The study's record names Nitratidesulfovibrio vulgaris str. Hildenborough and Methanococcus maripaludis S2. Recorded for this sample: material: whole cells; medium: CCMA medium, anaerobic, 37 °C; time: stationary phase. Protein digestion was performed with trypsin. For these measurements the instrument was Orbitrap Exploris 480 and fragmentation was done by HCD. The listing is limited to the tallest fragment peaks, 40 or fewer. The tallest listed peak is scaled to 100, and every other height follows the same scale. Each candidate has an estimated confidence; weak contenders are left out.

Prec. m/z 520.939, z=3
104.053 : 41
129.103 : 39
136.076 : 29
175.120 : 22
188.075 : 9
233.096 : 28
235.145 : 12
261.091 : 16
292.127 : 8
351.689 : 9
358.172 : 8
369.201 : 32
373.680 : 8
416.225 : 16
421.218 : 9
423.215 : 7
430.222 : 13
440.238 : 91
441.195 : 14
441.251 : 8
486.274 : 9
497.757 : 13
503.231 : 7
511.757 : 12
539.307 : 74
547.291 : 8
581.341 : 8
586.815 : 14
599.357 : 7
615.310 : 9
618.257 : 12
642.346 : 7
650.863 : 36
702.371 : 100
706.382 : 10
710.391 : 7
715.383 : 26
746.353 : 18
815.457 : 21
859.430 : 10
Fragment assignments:
| m/z | ion |
|---|---|
| 104.053 | imm(M) |
| 136.076 | imm(Y) |
| 175.120 | y1 |
| 233.096 | a2 |
| 261.091 | b2 |
| 351.689 | y6++ |
| 358.172 | int(KND) |
| 369.201 | y3 |
| 373.680 | b6++ |
| 421.218 | b7-H2O++ |
| 423.215 | y4-NH3 |
| 430.222 | b7++ |
| 440.238 | y4 |
| 503.231 | b4 |
| 511.757 | b8++ |
| 539.307 | y5 |
| 586.815 | y10++ |
| 618.257 | b5 |
| 642.346 | y11-NH3++ |
| 650.863 | y11++ |
| 702.371 | y6 |
| 706.382 | y12-H2O++ |
| 715.383 | y12++ |
| 746.353 | b6 |
| 815.457 | y7 |
| 859.430 | b7 |
First choice: MEKNDKIYVAGHR, probability 0.99
Elemental formula: C67H109N21O20S
Calculated monoisotopic mass: 1559.7878 Da
Protein match: GDP-L-fucose synthase (wcaG, Q72FX3)
Protein positions: 1-13
Observed mass: 1559.795 Da
Order not shown by the fragments: G11-H12